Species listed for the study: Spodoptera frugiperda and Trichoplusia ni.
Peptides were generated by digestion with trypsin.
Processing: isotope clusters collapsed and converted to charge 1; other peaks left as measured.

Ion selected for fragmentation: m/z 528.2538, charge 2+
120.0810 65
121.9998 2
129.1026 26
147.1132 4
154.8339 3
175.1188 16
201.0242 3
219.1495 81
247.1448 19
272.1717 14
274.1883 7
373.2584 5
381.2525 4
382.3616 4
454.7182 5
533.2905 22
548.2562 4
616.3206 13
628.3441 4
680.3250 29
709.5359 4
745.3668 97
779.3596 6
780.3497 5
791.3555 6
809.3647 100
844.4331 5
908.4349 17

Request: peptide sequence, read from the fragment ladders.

The 2+ precursor ion, m/z 528.2538, has neutral mass 1054.493 Da.

The y ladder begins at 19.018 (water plus a proton) and is read from the C-terminus:
y1 175.1188: +156.1010 = R
y2 274.1883: +99.0695 = V
y3 373.2584: +99.0701 = V
y4 533.2905: +160.0321 = C(+57.02)
y5 680.3250: +147.0345 = M(+15.99)
y6 809.3647: +129.0397 = E
y7 908.4349: +99.0702 = V
Delta mass, final y ion to intact peptide (MH+): 147.07 = F

The assignment is FVEM[+15.9949]C[+57.0215]VVR, and calculation gives its mass as 1054.494 Da.

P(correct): 99%
Peaks accounted for:
m/z 175.1188: y1+
m/z 274.1883: y2+
m/z 373.2584: y3+
m/z 533.2905: y4+
m/z 680.3250: y5+
m/z 809.3647: y6+
m/z 908.4349: y7+
m/z 454.7182: y7++
m/z 247.1448: b2+
m/z 745.3668: y6-CH4SO+
m/z 791.3555: y6-H2O+
m/z 844.4331: y7-CH4SO+
m/z 219.1495: a2+
m/z 120.0810: imm. F